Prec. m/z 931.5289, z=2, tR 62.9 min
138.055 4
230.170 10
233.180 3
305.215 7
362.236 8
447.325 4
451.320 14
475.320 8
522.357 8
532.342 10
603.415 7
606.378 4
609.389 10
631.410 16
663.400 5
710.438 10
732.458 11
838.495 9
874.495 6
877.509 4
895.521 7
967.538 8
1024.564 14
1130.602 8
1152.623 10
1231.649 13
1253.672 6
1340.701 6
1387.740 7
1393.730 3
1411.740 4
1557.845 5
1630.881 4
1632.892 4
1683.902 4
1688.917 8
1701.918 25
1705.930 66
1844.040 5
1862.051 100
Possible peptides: {"[TMTpro]-GLGVTYEQTSAK[TMTpro]": "very strong, 99%"}
Mods: a TMTpro tag on the N-terminus and a TMTpro tag on K12 | Formula: C70[13C]14H138N16[15N]4O26 | Matched intensity: 67% | Backbone bonds with an ion: 11 of 11 | From protein: Microtubule-associated protein 2 (Map2, P15146) | Residues: 994-1005 | Organism: Rattus norvegicus | Neutral mass: 1861.043 Da | Peptide ends: one end was not made by the enzyme | Residues whose order the peaks leave open: none
Interpreted peaks: {"1862.051": "precursor", "631.410": "b4", "1024.564": "b7", "451.320": "y1", "1231.649": "y8", "732.458": "b5", "532.342": "b3", "609.389": "y3", "1152.623": "b8", "710.438": "y4", "838.495": "y5", "362.236": "b1", "967.538": "y6", "522.357": "y2", "1130.602": "y7", "475.320": "b2", "895.521": "b6", "603.415": "a4", "305.215": "intact tag", "1387.740": "y10", "1253.672": "b9", "1340.701": "b10", "1411.740": "b11", "447.325": "a2", "877.509": "b6-H2O", "1393.730": "b11-H2O"}

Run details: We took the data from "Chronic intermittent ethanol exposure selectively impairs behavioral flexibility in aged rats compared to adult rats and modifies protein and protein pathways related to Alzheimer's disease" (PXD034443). Species of origin: Rattus norvegicus. The sample: material: hippocampus; time: young adult (8 weeks old at start); tmt mix: ethanol gavage and water gavage rats; fraction: 5. The proteins were cleaved with trypsin. Acquisition was done on Q Exactive HF.